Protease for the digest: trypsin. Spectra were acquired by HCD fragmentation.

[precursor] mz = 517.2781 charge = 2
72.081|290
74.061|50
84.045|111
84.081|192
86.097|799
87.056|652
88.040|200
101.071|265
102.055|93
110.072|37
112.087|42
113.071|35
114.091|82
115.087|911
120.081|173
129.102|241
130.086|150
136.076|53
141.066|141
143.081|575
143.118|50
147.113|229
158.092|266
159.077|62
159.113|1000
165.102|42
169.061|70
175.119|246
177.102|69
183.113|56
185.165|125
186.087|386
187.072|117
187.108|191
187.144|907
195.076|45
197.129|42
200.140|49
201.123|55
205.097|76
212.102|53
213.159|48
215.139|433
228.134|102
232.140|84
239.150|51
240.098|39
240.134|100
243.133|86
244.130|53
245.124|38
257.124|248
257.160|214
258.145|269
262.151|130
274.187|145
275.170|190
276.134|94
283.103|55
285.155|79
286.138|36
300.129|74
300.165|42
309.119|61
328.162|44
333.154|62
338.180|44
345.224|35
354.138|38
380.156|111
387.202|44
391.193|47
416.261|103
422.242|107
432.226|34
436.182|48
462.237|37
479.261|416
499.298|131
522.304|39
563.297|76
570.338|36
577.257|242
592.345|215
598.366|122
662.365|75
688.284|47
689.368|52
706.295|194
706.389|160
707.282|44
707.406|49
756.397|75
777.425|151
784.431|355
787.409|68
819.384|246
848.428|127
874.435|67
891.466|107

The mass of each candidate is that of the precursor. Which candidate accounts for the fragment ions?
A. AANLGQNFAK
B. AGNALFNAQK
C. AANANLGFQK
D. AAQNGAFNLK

Option C: AANANLGFQK.

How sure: fairly confident
Fragment ions: y1 = 147.11, y2 = 275.17, y3 = 422.24, y4 = 479.26, y5 = 592.35, y6 = 706.39, y7 = 777.43, y8 = 891.47, b2 = 143.08, b3 = 257.12, b4 = 328.16, y1-H2O = 129.10, y1-NH3 = 130.09, y2-H2O = 257.16, y2-NH3 = 258.15, y4-NH3 = 462.24, y6-NH3 = 689.37, y8-NH3 = 874.44, b3-NH3 = 240.10, a2 = 115.09, a4 = 300.17, NLG internal = 285.16, NAN internal = 300.13, GFQ internal = 333.15, NLGF internal = 432.23, imm Q-NH3 = 84.05, imm K-NH3 = 84.08, imm L/I = 86.10, imm N = 87.06, imm Q = 101.07, imm F = 120.08